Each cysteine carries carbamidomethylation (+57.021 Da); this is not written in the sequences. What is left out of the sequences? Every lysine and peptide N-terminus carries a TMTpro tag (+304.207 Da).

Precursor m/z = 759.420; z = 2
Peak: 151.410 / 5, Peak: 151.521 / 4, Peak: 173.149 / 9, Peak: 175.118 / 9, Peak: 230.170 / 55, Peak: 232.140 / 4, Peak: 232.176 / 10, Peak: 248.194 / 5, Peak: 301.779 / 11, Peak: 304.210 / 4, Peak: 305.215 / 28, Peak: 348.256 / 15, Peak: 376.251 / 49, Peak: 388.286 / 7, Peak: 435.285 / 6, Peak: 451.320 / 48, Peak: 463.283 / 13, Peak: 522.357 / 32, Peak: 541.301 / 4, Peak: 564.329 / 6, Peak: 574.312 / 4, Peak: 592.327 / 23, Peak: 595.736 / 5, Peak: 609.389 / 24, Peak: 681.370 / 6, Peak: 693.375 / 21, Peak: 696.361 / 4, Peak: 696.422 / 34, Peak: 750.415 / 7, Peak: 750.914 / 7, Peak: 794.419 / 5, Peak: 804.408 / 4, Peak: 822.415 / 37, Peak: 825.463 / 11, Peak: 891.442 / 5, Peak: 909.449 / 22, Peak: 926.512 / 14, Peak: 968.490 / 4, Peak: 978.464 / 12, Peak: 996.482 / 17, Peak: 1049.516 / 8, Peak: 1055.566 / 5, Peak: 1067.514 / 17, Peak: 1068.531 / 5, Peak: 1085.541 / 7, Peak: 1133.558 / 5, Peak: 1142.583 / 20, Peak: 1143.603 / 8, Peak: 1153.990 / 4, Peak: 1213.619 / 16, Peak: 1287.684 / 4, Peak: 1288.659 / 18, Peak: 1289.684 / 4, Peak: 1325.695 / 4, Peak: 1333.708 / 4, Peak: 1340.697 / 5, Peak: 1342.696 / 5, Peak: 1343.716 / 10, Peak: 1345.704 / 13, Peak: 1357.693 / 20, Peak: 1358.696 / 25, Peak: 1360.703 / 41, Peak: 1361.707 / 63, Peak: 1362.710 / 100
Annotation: intact tag at 305.22; a1 at 348.26; b1 at 376.25; a2 at 435.29; y1 at 451.32; b2 at 463.28; y2 at 522.36; a3 at 564.33; b3-H2O at 574.31; b3 at 592.33; y3 at 609.39; b4 at 693.38; y4 at 696.42; precursor-H2O(2+) at 750.42; precursor-H2O(2+) isotope at 750.91; a5 at 794.42; b5-H2O at 804.41; b5 at 822.42; y5 at 825.46; b6-H2O at 891.44; b6 at 909.45; y6 at 926.51; a7 at 968.49; b7-H2O at 978.46; b7 at 996.48; b8-H2O at 1049.52; b8 at 1067.51; y8 at 1142.58
Ranking:
  ASETESSAK	99%
Monoisotopic mass: 1516.8230 Da
Share of listed intensity explained: 49%
Bond coverage: 8 of 8
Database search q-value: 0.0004
Stretches of unproven order: none

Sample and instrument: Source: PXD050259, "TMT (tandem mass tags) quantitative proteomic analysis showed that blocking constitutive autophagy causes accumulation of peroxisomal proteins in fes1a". The sample derives from Arabidopsis thaliana. Sample conditions: material: seedlings; medium: MS solid medium. The sample was digested using trypsin. The mass spectrometer used was Q Exactive HF, with HCD as the fragmentation method.